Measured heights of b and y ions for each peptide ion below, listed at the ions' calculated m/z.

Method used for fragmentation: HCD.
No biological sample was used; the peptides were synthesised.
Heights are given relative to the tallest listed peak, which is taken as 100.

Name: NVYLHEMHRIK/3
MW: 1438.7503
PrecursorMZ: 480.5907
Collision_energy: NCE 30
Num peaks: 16
147.113 5 y1
214.119 13 b2
260.197 3 y2
277.182 1 y4++
342.702 3 y5++
377.182 2 b3
407.224 3 y6++
416.298 7 y3
475.753 75 y7++
532.295 37 y8++
553.357 13 y4
613.827 100 y9++
663.361 12 y10++
684.397 18 y5
813.440 24 y6
950.499 10 y7

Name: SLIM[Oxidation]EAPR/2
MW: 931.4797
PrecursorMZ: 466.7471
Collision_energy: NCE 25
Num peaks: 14
175.119 2 y1
201.123 43 b2
272.172 17 y2
310.147 8 y5++
314.207 14 b3
343.209 14 y3
366.689 100 y6++
423.231 7 y7++
461.243 5 b4
472.251 36 y4
590.285 2 b5
619.287 83 y5
661.323 2 b6
732.371 61 y6

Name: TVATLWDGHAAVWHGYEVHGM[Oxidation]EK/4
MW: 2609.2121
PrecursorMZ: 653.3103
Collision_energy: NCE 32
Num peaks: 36
147.113 15 y1
201.123 100 b2
272.160 13 b3
276.155 5 y2
309.139 3 y5++
358.673 2 y6++
373.208 5 b4
423.191 4 y3
480.212 18 y4
533.237 7 y9++
562.280 2 b11++
589.607 3 y15+++
601.767 21 y10++
608.614 6 y16+++
617.271 16 y5
694.806 10 y11++
708.983 35 y18+++
716.340 12 y6
744.340 7 y12++
746.678 26 y19+++
773.383 5 b14++
780.360 29 y20+++
787.398 6 b7
804.039 53 y21+++
837.062 2 y22+++
844.420 4 b8
845.382 9 y7
883.907 11 y15++
912.418 20 y16++
969.931 36 y17++
1008.445 6 y8
1062.971 24 y18++
1065.467 25 y9
1119.513 6 y19++
1202.526 9 y10
1388.605 5 y11

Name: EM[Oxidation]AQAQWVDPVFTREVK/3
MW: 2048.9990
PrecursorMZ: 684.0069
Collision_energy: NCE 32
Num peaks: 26
147.113 8 y1
246.181 11 y2
277.085 12 b2
348.122 5 b3
390.224 3 y6++
476.181 5 b4
488.285 56 y8++
531.325 3 y4
545.798 13 y9++
547.218 4 b5
595.332 7 y10++
632.373 8 y5
675.277 8 b6
688.372 18 y11++
752.401 8 y12++
779.441 28 y6
787.920 23 y13++
851.949 4 y14++
861.356 2 b7
878.509 9 y7
887.468 13 y15++
975.562 100 y8
1090.589 36 y9
1189.658 14 y10
1375.737 8 y11
1574.833 1 y13

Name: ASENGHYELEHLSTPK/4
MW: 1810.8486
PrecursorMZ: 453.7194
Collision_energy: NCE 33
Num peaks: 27
147.113 49 y1
159.076 42 b2
228.134 2 y6+++
244.166 100 y2
341.698 44 y6++
345.213 16 y3
406.219 5 y7++
432.245 32 y4
451.898 12 y11+++
462.761 14 y8++
470.905 14 y12+++
508.920 28 y13+++
545.329 48 y5
551.934 7 y14+++
555.922 5 b15+++
580.944 27 y15+++
608.814 22 y10++
677.344 23 y11++
682.388 29 y6
690.813 3 b12++
705.854 16 y12++
762.876 21 y13++
811.431 12 y7
833.379 6 b15++
924.515 6 y8
1053.557 8 y9
1216.621 10 y10

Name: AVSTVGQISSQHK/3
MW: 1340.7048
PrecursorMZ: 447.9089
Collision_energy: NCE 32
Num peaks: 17
147.113 8 y1
171.113 48 b2
258.145 5 b3
284.172 28 y2
293.651 3 y5++
350.193 3 y6++
412.230 4 y3
414.222 2 y7++
442.733 25 y8++
492.267 27 y9++
499.262 23 y4
542.791 6 y10++
586.294 100 y5
699.378 56 y6
827.437 12 y7
884.458 90 y8
983.527 19 y9

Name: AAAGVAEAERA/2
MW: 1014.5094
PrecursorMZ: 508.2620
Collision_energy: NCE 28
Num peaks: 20
143.081 23 b2
214.119 11 b3
246.156 3 y2
271.140 20 b4
323.661 1 y6++
370.208 18 b5
373.196 3 y7++
375.199 5 y3
437.225 9 y9++
441.246 4 b6
446.236 16 y4
463.738 2 b10++
472.743 3 y10++
570.288 2 b7
575.278 29 y5
646.315 100 y6
745.384 14 y7
802.405 36 y8
873.442 26 y9
944.480 1 y10

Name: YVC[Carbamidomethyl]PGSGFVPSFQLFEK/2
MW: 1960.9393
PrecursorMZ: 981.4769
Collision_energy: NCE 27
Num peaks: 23
147.113 5 y1
263.139 18 b2
276.155 4 y2
423.170 40 b3
423.224 5 y3
536.308 5 y4
577.244 1 b5
664.366 4 y5
770.396 53 y14++
811.435 2 y6
850.411 86 y15++
868.366 5 b8
898.467 4 y7
967.434 7 b9
995.520 100 y8
1094.588 20 y9
1241.656 10 y10
1298.678 21 y11
1385.710 10 y12
1426.646 1 b13
1442.731 8 y13
1539.784 78 y14
1699.815 4 y15

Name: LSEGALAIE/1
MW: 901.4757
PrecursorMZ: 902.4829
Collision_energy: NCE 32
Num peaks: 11
148.060 6 y1
201.123 14 b2
261.145 42 y2
330.166 8 b3
332.182 5 y3
387.187 14 b4
445.266 9 y4
458.225 100 b5
571.309 41 b6
642.346 66 b7
755.430 8 b8

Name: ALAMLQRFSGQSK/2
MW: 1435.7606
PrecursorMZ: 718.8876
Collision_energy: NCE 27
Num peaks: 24
147.113 21 y1
185.128 33 b2
234.145 50 y2
256.166 49 b3
387.206 25 b4
419.225 8 y4
500.290 6 b5
506.257 9 y5
591.308 39 y10++
602.319 8 b11++
626.827 100 y11++
653.325 12 y6
683.369 10 y12++
784.450 24 b7
809.426 22 y7
931.518 22 b8
937.485 38 y8
1018.550 14 b9
1050.569 43 y9
1075.572 12 b10
1181.609 23 y10
1203.630 60 b11
1252.647 29 y11
1290.662 28 b12

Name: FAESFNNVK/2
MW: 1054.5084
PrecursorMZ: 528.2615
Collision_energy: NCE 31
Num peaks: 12
147.113 10 y1
219.113 61 b2
246.181 5 y2
311.171 2 y5++
348.155 7 b3
360.224 10 y3
435.187 1 b4
474.267 19 y4
621.336 19 y5
708.367 56 y6
837.410 100 y7
908.447 48 y8

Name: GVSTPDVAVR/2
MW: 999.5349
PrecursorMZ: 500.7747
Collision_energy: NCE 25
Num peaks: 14
157.097 13 b2
175.119 2 y1
244.129 3 b3
328.690 14 y6++
345.177 6 b4
345.224 1 y3
379.214 3 y7++
422.730 1 y8++
444.293 4 y4
559.320 1 y5
656.373 100 y6
757.420 6 y7
826.430 1 b9
844.452 21 y8

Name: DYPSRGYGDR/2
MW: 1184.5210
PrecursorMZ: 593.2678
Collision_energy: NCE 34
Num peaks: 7
175.119 16 y1
279.098 1 b2
454.223 8 y8++
535.754 100 y9++
567.252 3 y5
896.390 3 b8
1011.417 5 b9